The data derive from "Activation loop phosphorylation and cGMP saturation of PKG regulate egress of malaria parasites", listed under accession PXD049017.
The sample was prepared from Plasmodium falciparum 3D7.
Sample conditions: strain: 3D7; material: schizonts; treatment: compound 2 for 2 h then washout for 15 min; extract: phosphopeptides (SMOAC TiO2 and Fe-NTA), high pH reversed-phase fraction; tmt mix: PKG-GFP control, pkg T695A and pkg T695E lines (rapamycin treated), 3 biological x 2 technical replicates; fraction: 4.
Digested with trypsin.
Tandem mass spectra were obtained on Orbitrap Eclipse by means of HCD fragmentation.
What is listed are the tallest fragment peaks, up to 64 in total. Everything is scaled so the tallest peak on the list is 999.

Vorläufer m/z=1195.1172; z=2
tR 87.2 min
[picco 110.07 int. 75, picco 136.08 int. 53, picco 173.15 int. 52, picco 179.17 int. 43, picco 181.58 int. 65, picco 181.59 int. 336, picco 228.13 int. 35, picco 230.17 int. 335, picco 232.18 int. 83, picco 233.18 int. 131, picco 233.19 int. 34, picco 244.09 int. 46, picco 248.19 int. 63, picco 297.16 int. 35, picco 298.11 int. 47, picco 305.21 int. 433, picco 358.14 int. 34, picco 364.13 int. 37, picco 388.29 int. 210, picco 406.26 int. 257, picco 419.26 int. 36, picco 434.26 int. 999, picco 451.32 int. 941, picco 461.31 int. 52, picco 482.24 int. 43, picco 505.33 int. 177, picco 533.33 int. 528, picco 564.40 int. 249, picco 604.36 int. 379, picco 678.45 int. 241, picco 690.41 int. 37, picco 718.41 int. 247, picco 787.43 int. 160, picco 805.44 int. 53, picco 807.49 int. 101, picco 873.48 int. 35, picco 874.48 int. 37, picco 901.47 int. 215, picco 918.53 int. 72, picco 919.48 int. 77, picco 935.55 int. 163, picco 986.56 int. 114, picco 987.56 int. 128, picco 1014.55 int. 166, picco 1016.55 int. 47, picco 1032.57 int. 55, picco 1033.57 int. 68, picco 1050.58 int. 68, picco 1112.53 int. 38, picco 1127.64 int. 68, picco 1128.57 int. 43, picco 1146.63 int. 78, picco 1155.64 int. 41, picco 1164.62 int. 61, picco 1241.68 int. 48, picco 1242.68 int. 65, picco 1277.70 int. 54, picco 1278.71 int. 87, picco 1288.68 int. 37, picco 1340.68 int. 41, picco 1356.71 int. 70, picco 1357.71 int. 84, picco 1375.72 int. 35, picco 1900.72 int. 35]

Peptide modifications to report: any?
Yes, this peptide has a TMTpro tag on the N-terminus, phosphorylation on S5 and a TMTpro tag on K15.

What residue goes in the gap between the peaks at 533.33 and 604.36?
The spacing of 71.03 matches alanine (A), whose residue mass is 71.04.

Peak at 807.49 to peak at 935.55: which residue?
The two peaks differ by 128.06; this matches glutamine (Q), residue mass 128.06.

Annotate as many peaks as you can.
228.13 is int NI, 244.09 is int DQ, 305.21 is tag ion, 358.14 is int NDQ, 406.26 is a1, 434.26 is b1, 451.32 is y1, 505.33 is a2, 533.33 is b2, 564.40 is y2, 604.36 is b3, 678.45 is y3, 690.41 is a4, 718.41 is b4, 787.43 is b5-H3PO4, 807.49 is y4, 901.47 is b6-H3PO4, 918.53 is y5-NH3, 935.55 is y5, 1014.55 is b7-H3PO4, 1032.57 is y6-H2O, 1033.57 is y6-H2O 13C, 1050.58 is y6, 1112.53 is b7, 1127.64 is b8-H3PO4, 1164.62 is y7, 1241.68 is b9-H3PO4, 1242.68 is b9-H3PO4 13C, 1277.70 is y8, 1356.71 is b10-H3PO4, 1357.71 is b10-H3PO4 13C

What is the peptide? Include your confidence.
[+304.2071]-EVANS[+79.9663]NILNDQENIK[+304.2071]
Conf.: confident, 99%

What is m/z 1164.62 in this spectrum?
Identity of m/z 1164.62: y7 - the last 7 residues (NDQENIK), charge 1+.